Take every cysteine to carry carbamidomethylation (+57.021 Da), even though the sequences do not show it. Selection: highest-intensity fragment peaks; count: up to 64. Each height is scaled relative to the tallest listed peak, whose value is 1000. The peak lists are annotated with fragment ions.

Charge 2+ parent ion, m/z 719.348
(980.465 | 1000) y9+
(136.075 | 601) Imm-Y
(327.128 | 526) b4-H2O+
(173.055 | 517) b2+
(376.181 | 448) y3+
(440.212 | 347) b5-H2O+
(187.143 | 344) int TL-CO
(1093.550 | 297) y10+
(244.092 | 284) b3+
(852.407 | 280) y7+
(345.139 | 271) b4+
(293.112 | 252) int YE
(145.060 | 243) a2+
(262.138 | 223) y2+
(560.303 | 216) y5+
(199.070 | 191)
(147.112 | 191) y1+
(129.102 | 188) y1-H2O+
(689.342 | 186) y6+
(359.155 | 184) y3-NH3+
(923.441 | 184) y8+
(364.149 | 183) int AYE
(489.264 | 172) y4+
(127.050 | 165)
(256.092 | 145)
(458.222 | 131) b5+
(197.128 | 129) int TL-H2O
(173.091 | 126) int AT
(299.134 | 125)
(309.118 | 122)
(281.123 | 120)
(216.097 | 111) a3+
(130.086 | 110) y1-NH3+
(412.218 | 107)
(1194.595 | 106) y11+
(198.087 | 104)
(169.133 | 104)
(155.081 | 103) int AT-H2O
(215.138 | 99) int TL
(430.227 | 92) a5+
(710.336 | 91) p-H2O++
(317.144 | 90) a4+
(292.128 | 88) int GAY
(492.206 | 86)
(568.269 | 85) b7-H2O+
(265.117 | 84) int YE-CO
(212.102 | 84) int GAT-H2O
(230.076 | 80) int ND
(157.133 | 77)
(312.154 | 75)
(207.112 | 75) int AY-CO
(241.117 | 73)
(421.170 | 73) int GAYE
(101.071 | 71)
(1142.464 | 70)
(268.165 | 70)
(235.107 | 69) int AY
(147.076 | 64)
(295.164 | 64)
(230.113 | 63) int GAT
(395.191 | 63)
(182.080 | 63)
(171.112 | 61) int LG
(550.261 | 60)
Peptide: N(deam)GATLGAYEAINDK
Estimated confidence: 0.99
Molecular formula: C61H96N16O24 | Calculated monoisotopic mass: 1436.6783 Da | Explained intensity: 82% | Bonds covered: 12 of 13 | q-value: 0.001 | Stretches of unproven order: N1-G2

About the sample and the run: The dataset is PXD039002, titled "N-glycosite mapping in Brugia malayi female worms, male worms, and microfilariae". The material is from Brugia malayi. The sample: material: whole worms; time: adult female; treatment: PNGase F deglycosylation in 18O water; extract: total tryptic peptides (no enrichment). Enzyme: trypsin. Data were collected with HCD fragmentation on Q Exactive.